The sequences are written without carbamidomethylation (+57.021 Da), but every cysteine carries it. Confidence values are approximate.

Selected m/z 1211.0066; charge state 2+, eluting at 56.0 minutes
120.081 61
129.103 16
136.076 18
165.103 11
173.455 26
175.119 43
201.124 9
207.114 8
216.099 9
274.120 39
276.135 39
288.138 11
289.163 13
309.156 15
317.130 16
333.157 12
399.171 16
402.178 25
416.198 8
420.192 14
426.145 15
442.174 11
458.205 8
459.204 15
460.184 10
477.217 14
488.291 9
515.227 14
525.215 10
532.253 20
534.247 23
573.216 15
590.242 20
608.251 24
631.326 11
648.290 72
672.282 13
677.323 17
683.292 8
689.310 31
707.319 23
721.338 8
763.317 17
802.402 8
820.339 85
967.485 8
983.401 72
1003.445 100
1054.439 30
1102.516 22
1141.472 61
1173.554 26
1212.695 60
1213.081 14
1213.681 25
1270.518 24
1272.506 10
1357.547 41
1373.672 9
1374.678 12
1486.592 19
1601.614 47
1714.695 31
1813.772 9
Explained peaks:
* 820.339 = y8
* 648.290 = y6
* 983.401 = y9
* 120.081 = Imm-F
* 1141.472 = y11
* 1601.614 = y15
* 175.119 = y1
* 1357.547 = y13
* 274.120 = b3-H2O
* 276.135 = internal-FQ
* 1714.695 = y16
* 689.310 = b7-H2O
* 1054.439 = y10
* 402.178 = b4-H2O
* 1270.518 = y12
* 608.251 = b6
* 534.247 = y5
* 707.319 = b7
* 590.242 = b6-H2O
* 1486.592 = y14
* 136.076 = Imm-Y
* 763.317 = y7
* 317.130 = internal-QGM
* 459.204 = b5-H2O
* 420.192 = b4
* 289.163 = y2
* 333.157 = internal-FQG
* 288.138 = internal-GMV
* 460.184 = b5-NH3
* 1813.772 = y17
* 416.198 = internal-QGMV
Top hit: GSFQGMVIDESESAYGDNGGMNR (confidence 99%)
Modified residues: none
Formula: C98H149N29O39S2
Mass error: -0.9 ppm
Cleavages seen: 16 of 22
Neutral mass: 2419.999 Da
Order not fixed by the main ion series: G1-Q4, G5-M6, G19-M21

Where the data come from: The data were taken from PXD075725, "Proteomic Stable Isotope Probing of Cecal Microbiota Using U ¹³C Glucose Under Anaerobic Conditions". Experimental condition: organism: mouse cecal microbiota; treatment: 100% U-13C glucose labelling; medium: deoxygenated M9 medium with 0.3 g/L sodium thioglycolate; setting: anaerobic incubation. The sample was digested using trypsin. How were the spectra acquired? On Orbitrap Fusion Lumos, using HCD.